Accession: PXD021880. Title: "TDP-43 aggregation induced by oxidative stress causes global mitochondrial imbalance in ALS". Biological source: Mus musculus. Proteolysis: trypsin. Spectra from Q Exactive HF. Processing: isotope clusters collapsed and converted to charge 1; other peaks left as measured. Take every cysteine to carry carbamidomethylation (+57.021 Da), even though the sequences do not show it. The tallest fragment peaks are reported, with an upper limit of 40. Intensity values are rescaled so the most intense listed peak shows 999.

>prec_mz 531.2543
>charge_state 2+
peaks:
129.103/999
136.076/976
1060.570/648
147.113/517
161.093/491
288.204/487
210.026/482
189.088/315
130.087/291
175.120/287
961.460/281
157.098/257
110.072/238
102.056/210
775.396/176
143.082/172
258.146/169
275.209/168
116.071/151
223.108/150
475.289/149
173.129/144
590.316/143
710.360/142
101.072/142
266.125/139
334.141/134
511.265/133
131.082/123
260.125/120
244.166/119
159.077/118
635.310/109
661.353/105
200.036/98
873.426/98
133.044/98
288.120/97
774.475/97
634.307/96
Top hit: TSYAQHQQV (moderate)
Assignments: imm. Q = 101.072, imm. H = 110.072, imm. Y = 136.076, a2 = 161.093, b2 = 189.088, b3-H2O = 334.141, y4 = 511.265, y6 = 710.360, y7 = 873.426